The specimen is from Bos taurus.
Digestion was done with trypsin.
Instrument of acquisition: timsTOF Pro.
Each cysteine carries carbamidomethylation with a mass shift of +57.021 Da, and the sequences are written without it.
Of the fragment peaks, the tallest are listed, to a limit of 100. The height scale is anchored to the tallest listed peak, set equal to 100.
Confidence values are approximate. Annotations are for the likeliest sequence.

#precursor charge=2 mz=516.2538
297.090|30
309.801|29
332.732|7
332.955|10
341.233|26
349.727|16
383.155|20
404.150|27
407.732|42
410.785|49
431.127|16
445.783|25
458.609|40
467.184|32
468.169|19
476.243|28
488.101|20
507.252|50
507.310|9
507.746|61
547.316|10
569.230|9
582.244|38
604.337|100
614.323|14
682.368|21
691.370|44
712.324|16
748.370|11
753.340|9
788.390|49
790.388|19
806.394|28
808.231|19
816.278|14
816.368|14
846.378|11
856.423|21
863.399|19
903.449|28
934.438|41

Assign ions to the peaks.
547.316: y5+; 604.337: y6+; 691.370: y7+; 806.394: y8+; 903.449: y9+; 788.390: y8-H2O+; 467.184: b5-H2O+; 468.169: b5-NH3+; 507.252: precursor-H2O++; 507.746: precursor-NH3++

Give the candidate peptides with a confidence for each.
QPDSGVSSVR - almost certain, 99%

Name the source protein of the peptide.
Dolichyl-diphosphooligosaccharide--protein glycosyltransferase subunit 1 (RPN1, A0AAA9TFB6), residues 364 to 373.

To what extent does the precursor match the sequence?
Against the calculated m/z of 516.2594, the error is -10.9 ppm.

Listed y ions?
y5, y6, y7, y8 and y9.

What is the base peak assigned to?
Ion y6+ is the peak at m/z 604.337: the last 6 residues (GVSSVR), charge 1+.